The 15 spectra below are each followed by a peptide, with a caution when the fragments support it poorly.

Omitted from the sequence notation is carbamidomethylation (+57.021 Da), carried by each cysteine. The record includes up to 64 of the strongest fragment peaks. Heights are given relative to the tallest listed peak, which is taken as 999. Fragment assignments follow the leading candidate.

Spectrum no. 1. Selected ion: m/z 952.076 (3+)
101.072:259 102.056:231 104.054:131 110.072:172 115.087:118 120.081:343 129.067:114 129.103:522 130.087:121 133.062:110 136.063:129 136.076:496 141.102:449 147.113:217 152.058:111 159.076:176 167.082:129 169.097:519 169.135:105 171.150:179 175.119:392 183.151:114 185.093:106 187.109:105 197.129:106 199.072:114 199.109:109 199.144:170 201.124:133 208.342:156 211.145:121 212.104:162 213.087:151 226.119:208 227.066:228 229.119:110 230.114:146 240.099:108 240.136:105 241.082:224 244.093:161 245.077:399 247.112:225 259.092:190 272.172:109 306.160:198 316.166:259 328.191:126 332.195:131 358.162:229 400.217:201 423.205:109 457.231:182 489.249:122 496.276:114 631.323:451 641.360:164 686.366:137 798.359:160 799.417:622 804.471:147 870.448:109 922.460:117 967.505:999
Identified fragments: 175.12 -> y(1); 306.16 -> y(2); 631.32 -> y(5); 316.17 -> y(5)++; 799.42 -> y(7); 400.22 -> y(7)++; 870.45 -> y(8); 967.51 -> y(9); 199.14 -> b(2); 328.19 -> b(3); 457.23 -> b(4); 171.15 -> a(2); 240.14 -> int. APA; 358.16 -> int. VEE; 101.07 -> imm Q; 102.06 -> imm E; 104.05 -> imm M; 120.08 -> imm F
Matches:
  VVEEIFS[Phospho]EDEEEDQEPAPAPVEMR (90%)
Calculated monoisotopic mass: 2853.1940 Da
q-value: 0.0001
Residues the ladder does not order: I5-E15, P18-A19, P20-E22

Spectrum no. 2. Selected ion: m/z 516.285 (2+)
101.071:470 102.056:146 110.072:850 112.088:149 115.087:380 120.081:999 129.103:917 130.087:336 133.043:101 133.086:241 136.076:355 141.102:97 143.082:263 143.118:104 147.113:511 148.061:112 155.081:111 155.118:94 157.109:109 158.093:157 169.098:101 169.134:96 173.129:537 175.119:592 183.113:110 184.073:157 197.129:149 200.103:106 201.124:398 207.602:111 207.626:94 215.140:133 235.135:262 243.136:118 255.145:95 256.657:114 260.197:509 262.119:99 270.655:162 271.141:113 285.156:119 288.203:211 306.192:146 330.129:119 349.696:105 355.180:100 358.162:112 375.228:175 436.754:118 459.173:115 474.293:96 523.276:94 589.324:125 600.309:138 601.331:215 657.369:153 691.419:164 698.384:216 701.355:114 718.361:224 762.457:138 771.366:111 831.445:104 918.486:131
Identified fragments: 147.11 -> y(1); 260.20 -> y(2); 375.23 -> y(3); 474.29 -> y(4); 589.32 -> y(5); 718.36 -> y(6); 831.45 -> y(7); 918.49 -> y(8); 201.12 -> b(2); 129.10 -> y(1)-H2O; 130.09 -> y(1)-NH3; 183.11 -> b(2)-H2O; 173.13 -> a(2); 330.13 -> int. DVD; 358.16 -> int. IED; 459.17 -> int. EDVD; 102.06 -> imm E
Matches:
  LSIEDVDLK (99%)
Calculated monoisotopic mass: 1030.5546 Da
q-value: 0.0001
Residues the ladder does not order: none

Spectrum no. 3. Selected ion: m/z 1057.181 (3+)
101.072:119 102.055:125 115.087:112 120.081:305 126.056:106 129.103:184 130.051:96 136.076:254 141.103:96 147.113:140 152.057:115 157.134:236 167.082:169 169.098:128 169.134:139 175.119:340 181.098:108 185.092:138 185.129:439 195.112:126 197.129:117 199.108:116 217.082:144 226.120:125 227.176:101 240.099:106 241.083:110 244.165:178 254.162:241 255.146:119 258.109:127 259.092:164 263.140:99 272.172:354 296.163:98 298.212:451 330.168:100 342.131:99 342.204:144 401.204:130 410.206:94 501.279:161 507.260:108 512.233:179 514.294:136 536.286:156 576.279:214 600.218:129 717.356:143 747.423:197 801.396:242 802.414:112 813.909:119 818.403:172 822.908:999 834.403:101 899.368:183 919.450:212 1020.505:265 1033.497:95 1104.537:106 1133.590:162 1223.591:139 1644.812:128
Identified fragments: 175.12 -> y(1); 272.17 -> y(2); 501.28 -> y(4); 717.36 -> y(6); 818.40 -> y(7); 919.45 -> y(8); 1020.51 -> y(9); 1133.59 -> y(10); 1644.81 -> y(15); 822.91 -> y(15)++; 185.13 -> b(2); 298.21 -> b(3); 254.16 -> y(2)-H2O; 255.15 -> y(2)-NH3; 813.91 -> y(15)-H2O++; 1223.59 -> y(23)-NH3++; 157.13 -> a(2); 296.16 -> int. PPT; 330.17 -> int. TDL; 342.20 -> int. LLD; 410.21 -> int. PPSQ; 507.26 -> int. PPPSQ; 512.23 -> int. PPTTD; 101.07 -> imm Q; 102.06 -> imm E
Matches:
  AILLDT[Phospho]PPPSQSPQPPTTDLTTTSETQPR (50%)
  AILLDTPPPSQS[Phospho]PQPPTTDLTTTSETQPR (35%)
The doubt is over which residue is modified.

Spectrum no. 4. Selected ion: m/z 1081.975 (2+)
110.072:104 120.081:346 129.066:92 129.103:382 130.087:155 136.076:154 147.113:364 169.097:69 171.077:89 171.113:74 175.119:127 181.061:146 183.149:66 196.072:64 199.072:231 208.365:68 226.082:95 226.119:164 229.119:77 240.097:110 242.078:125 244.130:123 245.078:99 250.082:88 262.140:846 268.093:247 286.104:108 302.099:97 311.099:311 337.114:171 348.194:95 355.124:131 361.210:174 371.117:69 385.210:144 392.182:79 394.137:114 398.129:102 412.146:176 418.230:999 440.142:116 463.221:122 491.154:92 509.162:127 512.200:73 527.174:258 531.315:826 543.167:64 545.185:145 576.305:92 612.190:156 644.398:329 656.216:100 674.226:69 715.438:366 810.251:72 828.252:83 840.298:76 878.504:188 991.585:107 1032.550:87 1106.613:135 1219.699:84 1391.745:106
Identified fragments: 147.11 -> y(1); 262.14 -> y(2); 361.21 -> y(3); 418.23 -> y(4); 531.32 -> y(5); 644.40 -> y(6); 715.44 -> y(7); 878.50 -> y(8); 991.59 -> y(9); 1106.61 -> y(10); 1219.70 -> y(11); 1391.75 -> y(13); 129.10 -> y(1)-H2O; 130.09 -> y(1)-NH3; 244.13 -> y(2)-H2O; 199.07 -> b(2)-H3PO4; 286.10 -> b(3)-H3PO4; 545.19 -> b(6)-H3PO4; 674.23 -> b(7)-H3PO4; 171.11 -> int. LG; 229.12 -> int. DL; 245.08 -> int. DE; 302.10 -> int. GDE; 348.19 -> int. LYA; 385.21 -> int. LGVD; 392.18 -> int. DLY; 463.22 -> int. DLYA; 136.08 -> imm Y
Matches:
  [Acetyl]-SS[Phospho]SSGDEGDLDLYAILGVDK (45%)
  [Acetyl]-S[Phospho]SSSGDEGDLDLYAILGVDK (20%)
  [Acetyl]-SSS[Phospho]SGDEGDLDLYAILGVDK (15%)
  [Acetyl]-SSSS[Phospho]GDEGDLDLYAILGVDK (10%)
The doubt is over which residue is modified.

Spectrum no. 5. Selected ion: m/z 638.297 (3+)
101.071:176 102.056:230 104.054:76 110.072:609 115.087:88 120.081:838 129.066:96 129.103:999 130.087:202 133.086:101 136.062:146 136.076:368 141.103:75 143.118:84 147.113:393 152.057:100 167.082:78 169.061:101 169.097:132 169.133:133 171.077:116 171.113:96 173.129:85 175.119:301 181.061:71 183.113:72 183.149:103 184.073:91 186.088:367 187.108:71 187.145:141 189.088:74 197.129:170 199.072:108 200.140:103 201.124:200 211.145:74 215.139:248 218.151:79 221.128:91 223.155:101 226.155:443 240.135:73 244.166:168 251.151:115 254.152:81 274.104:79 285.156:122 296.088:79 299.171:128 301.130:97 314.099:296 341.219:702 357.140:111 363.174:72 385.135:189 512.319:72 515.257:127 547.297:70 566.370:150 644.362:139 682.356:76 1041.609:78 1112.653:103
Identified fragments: 147.11 -> y(1); 218.15 -> y(2); 682.36 -> y(6); 215.14 -> b(2); 515.26 -> b(4); 129.10 -> y(1)-H2O; 130.09 -> y(1)-NH3; 200.14 -> y(2)-H2O; 201.12 -> y(2)-NH3; 197.13 -> b(2)-H2O; 187.15 -> a(2); 102.06 -> imm E; 110.07 -> imm H; 120.08 -> imm F; 136.08 -> imm Y
Matches:
  ITYHIFSTTS[Phospho]PTEHAK (40%)
  ITYHIFS[Phospho]TTSPTEHAK (25%)
  ITYHIFST[Phospho]TSPTEHAK (10%)
  ITYHIFSTT[Phospho]SPTEHAK (10%)
The doubt is over which residue is modified.

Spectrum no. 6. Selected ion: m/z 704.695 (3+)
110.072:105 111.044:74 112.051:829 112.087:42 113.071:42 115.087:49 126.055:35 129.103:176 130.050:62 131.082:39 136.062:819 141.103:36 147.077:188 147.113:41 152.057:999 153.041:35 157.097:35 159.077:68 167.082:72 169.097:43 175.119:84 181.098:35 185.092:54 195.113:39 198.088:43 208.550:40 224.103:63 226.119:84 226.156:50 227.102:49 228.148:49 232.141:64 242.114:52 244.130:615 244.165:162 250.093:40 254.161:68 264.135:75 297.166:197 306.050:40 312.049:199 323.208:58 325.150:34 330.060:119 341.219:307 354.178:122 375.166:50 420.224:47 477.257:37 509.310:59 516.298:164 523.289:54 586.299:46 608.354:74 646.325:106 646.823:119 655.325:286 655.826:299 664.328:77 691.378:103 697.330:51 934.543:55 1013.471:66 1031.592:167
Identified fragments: 147.11 -> y(1); 244.17 -> y(2); 341.22 -> y(3); 509.31 -> y(5); 934.54 -> y(9); 1031.59 -> y(10); 516.30 -> y(10)++; 159.08 -> b(2); 129.10 -> y(1)-H2O; 226.16 -> y(2)-H2O; 323.21 -> y(3)-H2O; 691.38 -> y(7)-H2O; 242.11 -> b(3)-H2O; 131.08 -> a(2)
Matches:
  ASTTGPTAS[Phospho]KVPPKAEPAPPK (35%)
  ASTT[Phospho]GPTASKVPPKAEPAPPK (20%)
  AST[Phospho]TGPTASKVPPKAEPAPPK (15%)
  ASTTGPT[Phospho]ASKVPPKAEPAPPK (15%)
The doubt is over which residue is modified.

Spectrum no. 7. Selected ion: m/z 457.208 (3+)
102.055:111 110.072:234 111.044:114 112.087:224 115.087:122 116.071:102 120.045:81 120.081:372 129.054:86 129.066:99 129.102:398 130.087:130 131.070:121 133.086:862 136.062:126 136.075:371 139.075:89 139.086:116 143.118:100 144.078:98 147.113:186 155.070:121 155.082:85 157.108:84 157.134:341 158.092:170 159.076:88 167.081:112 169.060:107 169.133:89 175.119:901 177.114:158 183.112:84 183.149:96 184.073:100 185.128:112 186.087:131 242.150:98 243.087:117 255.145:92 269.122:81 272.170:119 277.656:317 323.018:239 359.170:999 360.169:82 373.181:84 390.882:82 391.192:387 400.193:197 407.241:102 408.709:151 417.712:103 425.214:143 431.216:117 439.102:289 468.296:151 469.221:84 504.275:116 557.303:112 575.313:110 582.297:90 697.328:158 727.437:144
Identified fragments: 175.12 -> y(1); 391.19 -> y(3); 504.28 -> y(4); 575.31 -> y(5); 400.19 -> b(4); 157.11 -> y(1)-H2O; 158.09 -> y(1)-NH3; 373.18 -> y(3)-H2O; 557.30 -> y(5)-H2O; 582.30 -> b(6)-H3PO4; 697.33 -> b(7)-H3PO4; 102.06 -> imm E; 112.09 -> imm R-NH3
Matches:
  GRADS[Phospho]LDALSER (99%)
Calculated monoisotopic mass: 1368.6035 Da
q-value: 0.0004
Residues the ladder does not order: G1-D4, S5-D7, S10-E11

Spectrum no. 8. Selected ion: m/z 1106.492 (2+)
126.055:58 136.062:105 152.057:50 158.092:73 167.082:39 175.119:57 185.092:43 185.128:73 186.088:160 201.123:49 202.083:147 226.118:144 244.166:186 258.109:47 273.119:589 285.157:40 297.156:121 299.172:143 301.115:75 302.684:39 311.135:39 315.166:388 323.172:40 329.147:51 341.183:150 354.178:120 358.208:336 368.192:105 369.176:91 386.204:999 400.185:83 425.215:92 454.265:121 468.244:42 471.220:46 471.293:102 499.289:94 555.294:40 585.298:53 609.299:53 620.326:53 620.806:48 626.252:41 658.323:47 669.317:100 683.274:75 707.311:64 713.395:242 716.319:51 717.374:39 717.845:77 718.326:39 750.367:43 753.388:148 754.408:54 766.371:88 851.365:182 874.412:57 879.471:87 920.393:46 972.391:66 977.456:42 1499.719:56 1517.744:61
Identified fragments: 244.17 -> y(2); 626.25 -> y(5); 683.27 -> y(6); 851.37 -> y(8); 201.12 -> b(2); 315.17 -> b(3); 386.20 -> b(4); 499.29 -> b(5); 585.30 -> y(6)-H3PO4; 753.39 -> y(8)-H3PO4; 920.39 -> y(9)-H3PO4; 716.32 -> y(14)-H3PO4++; 297.16 -> b(3)-H2O; 368.19 -> b(4)-H2O; 369.18 -> b(4)-NH3; 358.21 -> a(4); 471.29 -> a(5); 226.12 -> int. PAG; 273.12 -> int. SNA; 299.17 -> int. NAI; 354.18 -> int. PQQ; 425.22 -> int. PQQA; 609.30 -> int. PSPQQA
Matches:
  ISNAIPSPQQASS[Phospho]PAGSQS[Phospho]PK (80%)
  ISNAIPS[Phospho]PQQASSPAGSQS[Phospho]PK (5%)
  ISNAIPSPQQAS[Phospho]SPAGSQS[Phospho]PK (5%)
  ISNAIPSPQQASS[Phospho]PAGS[Phospho]QSPK (5%)
The doubt is over which residue is modified.

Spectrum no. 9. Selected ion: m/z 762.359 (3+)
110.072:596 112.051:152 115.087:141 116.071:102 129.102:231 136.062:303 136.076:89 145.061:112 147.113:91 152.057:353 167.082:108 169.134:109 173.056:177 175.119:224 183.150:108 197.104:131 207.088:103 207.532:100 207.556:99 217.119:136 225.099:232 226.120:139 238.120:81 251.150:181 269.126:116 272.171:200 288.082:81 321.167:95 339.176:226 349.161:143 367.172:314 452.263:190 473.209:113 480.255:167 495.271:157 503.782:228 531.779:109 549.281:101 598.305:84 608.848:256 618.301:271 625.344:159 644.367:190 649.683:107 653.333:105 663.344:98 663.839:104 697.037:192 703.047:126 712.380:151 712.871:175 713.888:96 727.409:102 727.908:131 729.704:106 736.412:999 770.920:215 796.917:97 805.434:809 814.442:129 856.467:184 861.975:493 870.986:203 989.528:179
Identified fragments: 175.12 -> y(1); 272.17 -> y(2); 625.34 -> y(5); 503.78 -> y(8)++; 608.85 -> y(10)++; 644.37 -> y(11)++; 736.41 -> y(13)++; 367.17 -> b(4); 480.26 -> b(5); 989.53 -> y(8)-NH3; 495.27 -> y(8)-NH3++; 727.41 -> y(13)-H2O++; 770.92 -> y(14)-H3PO4++; 349.16 -> b(4)-H2O; 549.28 -> b(6)-H3PO4; 115.09 -> a(2); 339.18 -> a(4); 452.26 -> a(5); 729.70 -> parent-H3PO4+++; 110.07 -> imm H; 727.91 -> y(13)-H2O++ isotope
Matches:
  AASHLS[Phospho]S[Phospho]PSAPLPQRPQQPR (70%)
  AAS[Phospho]HLSS[Phospho]PSAPLPQRPQQPR (25%)
The doubt is over which residue is modified.

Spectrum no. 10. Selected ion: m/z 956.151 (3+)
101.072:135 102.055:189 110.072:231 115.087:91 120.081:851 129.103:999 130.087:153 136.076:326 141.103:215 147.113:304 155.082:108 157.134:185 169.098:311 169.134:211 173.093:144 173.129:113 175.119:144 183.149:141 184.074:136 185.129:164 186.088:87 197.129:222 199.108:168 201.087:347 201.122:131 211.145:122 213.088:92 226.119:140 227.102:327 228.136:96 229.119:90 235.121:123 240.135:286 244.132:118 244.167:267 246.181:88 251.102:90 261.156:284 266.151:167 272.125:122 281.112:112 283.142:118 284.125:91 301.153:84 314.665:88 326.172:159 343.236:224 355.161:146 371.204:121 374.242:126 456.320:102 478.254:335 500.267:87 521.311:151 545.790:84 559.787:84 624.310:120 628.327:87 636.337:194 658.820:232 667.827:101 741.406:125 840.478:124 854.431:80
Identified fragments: 147.11 -> y(1); 261.16 -> y(2); 374.24 -> y(3); 521.31 -> y(4); 636.34 -> y(5); 185.13 -> b(2); 129.10 -> y(1)-H2O; 130.09 -> y(1)-NH3; 244.13 -> y(2)-NH3; 157.13 -> a(2); 266.15 -> int. APP; 283.14 -> int. NSV-H2O; 301.15 -> int. NSV; 500.27 -> int. PPAPH; 101.07 -> imm Q; 102.06 -> imm E; 110.07 -> imm H; 120.08 -> imm F; 136.08 -> imm Y
Matches:
  IAPPAPHQIVDYESLANNNSVDFLNK (60%)

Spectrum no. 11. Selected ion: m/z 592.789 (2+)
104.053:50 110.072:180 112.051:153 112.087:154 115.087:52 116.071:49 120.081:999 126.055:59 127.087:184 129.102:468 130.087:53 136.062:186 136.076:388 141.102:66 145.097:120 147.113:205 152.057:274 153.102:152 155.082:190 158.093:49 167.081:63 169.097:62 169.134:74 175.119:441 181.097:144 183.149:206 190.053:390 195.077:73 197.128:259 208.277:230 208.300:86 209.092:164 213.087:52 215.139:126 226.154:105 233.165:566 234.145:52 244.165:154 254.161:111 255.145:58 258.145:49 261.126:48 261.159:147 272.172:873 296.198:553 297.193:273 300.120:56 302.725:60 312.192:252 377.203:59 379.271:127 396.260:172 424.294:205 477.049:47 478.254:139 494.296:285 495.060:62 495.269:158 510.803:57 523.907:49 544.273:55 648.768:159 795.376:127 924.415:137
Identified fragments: 147.11 -> y(1); 377.20 -> y(3); 478.25 -> y(4); 795.38 -> y(7); 924.42 -> y(8); 261.16 -> b(2); 129.10 -> y(1)-H2O; 130.09 -> y(1)-NH3; 258.15 -> y(2)-H2O; 233.17 -> a(2); 120.08 -> imm F
Matches:
  FLETSETTEK (99%)
Calculated monoisotopic mass: 1183.5608 Da
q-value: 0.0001
Residues the ladder does not order: F1-L2, T4-E6, T8-E9

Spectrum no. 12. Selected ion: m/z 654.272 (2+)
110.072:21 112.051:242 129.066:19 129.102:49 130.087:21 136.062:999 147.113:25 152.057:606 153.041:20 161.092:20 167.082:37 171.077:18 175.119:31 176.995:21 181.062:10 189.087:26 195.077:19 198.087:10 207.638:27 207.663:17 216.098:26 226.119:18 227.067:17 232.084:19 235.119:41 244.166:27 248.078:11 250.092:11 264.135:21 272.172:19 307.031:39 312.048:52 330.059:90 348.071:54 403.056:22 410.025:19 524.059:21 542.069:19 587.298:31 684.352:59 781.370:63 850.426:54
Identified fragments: 175.12 -> y(1); 272.17 -> y(2); 587.30 -> y(5); 684.35 -> y(6); 189.09 -> b(2); 850.43 -> y(8)-H3PO4; 171.08 -> b(2)-H2O; 161.09 -> a(2)
Matches:
  TSGNPS[Phospho]PPMSPR (90%)
Calculated monoisotopic mass: 1306.5377 Da
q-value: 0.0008
Residues the ladder does not order: T1-S2, G3-S6, P8-S10

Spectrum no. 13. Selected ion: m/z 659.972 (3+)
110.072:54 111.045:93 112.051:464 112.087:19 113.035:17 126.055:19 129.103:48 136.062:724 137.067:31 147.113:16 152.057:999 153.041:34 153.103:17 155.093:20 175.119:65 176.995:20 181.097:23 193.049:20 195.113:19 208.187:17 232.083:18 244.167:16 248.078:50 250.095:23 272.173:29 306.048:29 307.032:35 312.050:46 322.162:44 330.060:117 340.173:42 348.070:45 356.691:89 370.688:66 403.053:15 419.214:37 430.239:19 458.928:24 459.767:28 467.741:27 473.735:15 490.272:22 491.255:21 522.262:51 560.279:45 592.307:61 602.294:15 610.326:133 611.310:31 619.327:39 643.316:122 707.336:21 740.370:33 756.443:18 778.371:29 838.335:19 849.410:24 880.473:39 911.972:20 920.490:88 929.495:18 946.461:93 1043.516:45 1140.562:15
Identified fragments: 175.12 -> y(1); 491.26 -> y(5); 592.31 -> y(6); 707.34 -> y(7); 778.37 -> y(8); 849.41 -> y(9); 946.46 -> y(10); 473.74 -> y(10)++; 1043.52 -> y(11); 522.26 -> y(11)++; 1140.56 -> y(12); 560.28 -> b(5); 643.32 -> b(6)-H3PO4; 322.16 -> b(6)-H3PO4++; 740.37 -> b(7)-H3PO4; 370.69 -> b(7)-H3PO4++; 419.21 -> b(8)-H3PO4++; 467.74 -> b(9)-H3PO4++; 112.09 -> imm R-NH3
Matches:
  RTSTNT[Phospho]PPPPAADTGASTR (98%)
Calculated monoisotopic mass: 1976.8953 Da
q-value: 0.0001
Residues the ladder does not order: R1-N5, T6-P7, G15-T18

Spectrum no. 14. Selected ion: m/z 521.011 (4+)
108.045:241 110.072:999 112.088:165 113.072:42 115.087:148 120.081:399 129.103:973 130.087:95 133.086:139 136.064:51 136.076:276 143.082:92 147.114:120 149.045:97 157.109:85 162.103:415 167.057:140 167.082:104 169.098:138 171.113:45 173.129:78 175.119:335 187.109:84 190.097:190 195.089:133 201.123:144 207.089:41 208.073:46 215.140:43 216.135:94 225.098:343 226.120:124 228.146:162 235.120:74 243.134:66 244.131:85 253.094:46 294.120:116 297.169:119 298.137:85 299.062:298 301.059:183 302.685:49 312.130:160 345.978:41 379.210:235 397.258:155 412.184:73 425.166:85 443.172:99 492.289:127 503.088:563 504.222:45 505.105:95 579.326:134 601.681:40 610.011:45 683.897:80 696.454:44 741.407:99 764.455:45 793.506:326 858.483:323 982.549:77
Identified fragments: 175.12 -> y(1); 379.21 -> y(3); 492.29 -> y(4); 579.33 -> y(5); 225.10 -> b(2); 312.13 -> b(3); 443.17 -> b(4); 157.11 -> y(1)-H2O; 858.48 -> y(8)-H3PO4; 207.09 -> b(2)-H2O; 294.12 -> b(3)-H2O; 110.07 -> imm H; 112.09 -> imm R-NH3; 120.08 -> imm F
Matches:
  SHSMPTLDKKPS[Phospho]ISLFGR (80%)
  SHSMPT[Phospho]LDKKPSISLFGR (10%)
The doubt is over which residue is modified.

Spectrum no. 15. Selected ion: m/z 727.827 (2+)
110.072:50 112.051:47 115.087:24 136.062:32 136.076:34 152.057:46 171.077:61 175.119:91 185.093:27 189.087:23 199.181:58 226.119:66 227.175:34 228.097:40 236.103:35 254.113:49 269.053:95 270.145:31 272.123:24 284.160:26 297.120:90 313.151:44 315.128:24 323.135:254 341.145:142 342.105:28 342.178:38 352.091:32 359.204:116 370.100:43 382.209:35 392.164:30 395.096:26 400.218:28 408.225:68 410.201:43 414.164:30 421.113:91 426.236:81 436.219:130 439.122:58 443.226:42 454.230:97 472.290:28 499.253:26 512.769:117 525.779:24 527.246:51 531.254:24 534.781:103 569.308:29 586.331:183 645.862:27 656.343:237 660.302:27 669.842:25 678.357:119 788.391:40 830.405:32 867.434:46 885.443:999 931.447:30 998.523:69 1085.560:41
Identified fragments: 175.12 -> y(1); 359.20 -> y(3); 472.29 -> y(4); 586.33 -> y(5); 788.39 -> y(7); 885.44 -> y(8); 443.23 -> y(8)++; 998.52 -> y(9); 1085.56 -> y(10); 269.05 -> b(2); 370.10 -> b(3); 342.18 -> y(3)-NH3; 569.31 -> y(5)-NH3; 867.43 -> y(8)-H2O; 171.08 -> b(2)-H3PO4; 272.12 -> b(3)-H3PO4; 352.09 -> b(3)-H2O; 439.12 -> b(4)-H2O; 342.11 -> a(3); 185.09 -> int. PS; 189.09 -> int. TS; 414.16 -> int. PSDN; 527.25 -> int. PSDNL
Matches:
  S[Phospho]TTSIPSDNLPSR (60%)
  ST[Phospho]TSIPSDNLPSR (35%)
The doubt is over which residue is modified.

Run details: Derived from Neurospora crassa. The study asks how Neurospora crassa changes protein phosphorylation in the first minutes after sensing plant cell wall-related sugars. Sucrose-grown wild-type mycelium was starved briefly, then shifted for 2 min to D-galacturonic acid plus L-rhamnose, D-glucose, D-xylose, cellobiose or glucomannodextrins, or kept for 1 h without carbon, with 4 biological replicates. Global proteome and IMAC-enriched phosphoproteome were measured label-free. Enzyme used for proteolysis: trypsin. Mass spectrometer used: Q Exactive.